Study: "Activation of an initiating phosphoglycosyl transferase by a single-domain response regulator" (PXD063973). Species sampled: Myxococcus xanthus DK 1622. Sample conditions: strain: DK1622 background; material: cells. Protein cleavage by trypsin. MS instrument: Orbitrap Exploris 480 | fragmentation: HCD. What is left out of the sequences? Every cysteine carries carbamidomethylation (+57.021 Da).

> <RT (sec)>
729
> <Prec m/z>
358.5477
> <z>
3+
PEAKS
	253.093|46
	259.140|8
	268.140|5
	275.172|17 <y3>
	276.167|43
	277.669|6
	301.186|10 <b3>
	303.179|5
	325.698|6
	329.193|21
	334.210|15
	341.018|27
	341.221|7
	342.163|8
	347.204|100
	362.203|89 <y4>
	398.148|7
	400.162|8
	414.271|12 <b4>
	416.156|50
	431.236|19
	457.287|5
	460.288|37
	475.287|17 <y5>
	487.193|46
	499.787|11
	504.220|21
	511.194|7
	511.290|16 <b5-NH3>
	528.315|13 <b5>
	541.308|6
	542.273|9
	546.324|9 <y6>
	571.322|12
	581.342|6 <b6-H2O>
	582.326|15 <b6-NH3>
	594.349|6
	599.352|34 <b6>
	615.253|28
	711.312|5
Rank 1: KATLNAISAGK
Confidence in the match: 0.99
Next best: n/a
Mass error: -2.6 ppm
Backbone bonds with an ion: 6 of 10
Species: Myxococcus xanthus
Precursor neutral mass: 1072.621 Da
Probable second peptide in the scan: DHYAQLATR [z=3] - 253.09 [b2], 276.17 [y2], 347.20 [y3], 416.16 [b3], 460.29 [y4], 487.19 [b4], 615.25 [b5]